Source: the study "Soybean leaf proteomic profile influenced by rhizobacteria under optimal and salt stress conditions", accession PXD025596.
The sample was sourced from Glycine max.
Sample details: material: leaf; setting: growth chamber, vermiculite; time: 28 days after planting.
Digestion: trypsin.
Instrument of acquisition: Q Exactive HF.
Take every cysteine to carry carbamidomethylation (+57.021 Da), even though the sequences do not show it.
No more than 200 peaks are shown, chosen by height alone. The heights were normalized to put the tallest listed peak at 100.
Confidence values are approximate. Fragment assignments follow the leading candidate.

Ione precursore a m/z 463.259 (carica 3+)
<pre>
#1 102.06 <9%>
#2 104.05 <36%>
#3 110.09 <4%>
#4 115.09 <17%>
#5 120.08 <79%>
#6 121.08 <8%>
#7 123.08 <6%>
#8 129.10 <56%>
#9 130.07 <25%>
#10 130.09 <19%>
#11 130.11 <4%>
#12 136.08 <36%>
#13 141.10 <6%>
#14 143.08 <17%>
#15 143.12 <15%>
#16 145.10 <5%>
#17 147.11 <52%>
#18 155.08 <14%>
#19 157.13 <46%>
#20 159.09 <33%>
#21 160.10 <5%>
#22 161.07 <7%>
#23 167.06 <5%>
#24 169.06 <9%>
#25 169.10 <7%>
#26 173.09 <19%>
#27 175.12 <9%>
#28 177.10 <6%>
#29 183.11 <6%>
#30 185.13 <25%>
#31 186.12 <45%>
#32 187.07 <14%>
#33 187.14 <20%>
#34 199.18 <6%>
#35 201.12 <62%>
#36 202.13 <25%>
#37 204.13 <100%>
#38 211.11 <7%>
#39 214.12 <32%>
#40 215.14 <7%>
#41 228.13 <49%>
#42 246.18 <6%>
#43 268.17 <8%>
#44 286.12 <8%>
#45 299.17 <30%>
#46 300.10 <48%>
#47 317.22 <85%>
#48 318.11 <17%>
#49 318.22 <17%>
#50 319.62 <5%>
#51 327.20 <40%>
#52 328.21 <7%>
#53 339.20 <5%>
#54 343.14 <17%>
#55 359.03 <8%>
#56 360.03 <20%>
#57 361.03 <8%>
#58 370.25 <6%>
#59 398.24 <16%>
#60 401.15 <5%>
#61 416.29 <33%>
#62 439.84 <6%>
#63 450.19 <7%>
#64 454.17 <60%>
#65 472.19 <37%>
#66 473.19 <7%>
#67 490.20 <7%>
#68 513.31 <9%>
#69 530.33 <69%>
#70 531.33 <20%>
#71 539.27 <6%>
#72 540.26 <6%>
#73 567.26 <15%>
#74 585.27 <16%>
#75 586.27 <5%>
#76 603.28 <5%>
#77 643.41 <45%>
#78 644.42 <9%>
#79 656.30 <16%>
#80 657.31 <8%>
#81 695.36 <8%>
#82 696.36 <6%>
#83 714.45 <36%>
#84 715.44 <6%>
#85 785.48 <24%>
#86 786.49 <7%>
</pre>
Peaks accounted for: 102.06 is a1, 104.05 is immonium M, 115.09 is internal AA-CO, 129.10 is y1-H2O, 130.09 is y1-NH3, 130.11 is y1-H2O M+1, 143.08 is internal AA, 145.10 is internal AT-CO, 147.11 is y1, 155.08 is internal AT-H2O, 157.13 is internal LA-CO, 169.06 is b2-H2O, 173.09 is internal AT, 185.13 is internal LA, 186.12 is y2-H2O, 187.07 is b2, 187.14 is internal TL-CO, 204.13 is y2, 214.12 is internal NV, 215.14 is internal TL, 228.13 is internal LN, 299.17 is internal ALN, 300.10 is b3-H2O, 317.22 is y3, 318.11 is b3, 318.22 is y3 M+1, 327.20 is internal LNV, 328.21 is internal LNV M+1, 398.24 is internal ALNV, 416.29 is y4, 472.19 is b5-H2O, 473.19 is b5-H2O M+1, 490.20 is b5, 513.31 is y5-NH3, 530.33 is y5, 531.33 is y5 M+1, 585.27 is b6-H2O, 586.27 is b6-H2O M+1, 603.28 is b6, 643.41 is y6, 644.42 is y6 M+1, 656.30 is b7-H2O, 657.31 is b7-H2O M+1, 714.45 is y7, 785.48 is y8, 786.49 is y8 M+1
Putative IDs:
  EGMATLAALNVLGK - 0.99
Modifications: none | Formula: C60H106N16O19S | Monoisotopic mass: 1386.7541 Da | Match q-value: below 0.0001 | Observed mass: 1386.755 Da | Residues whose order the peaks leave open: E1-G2, A4-T5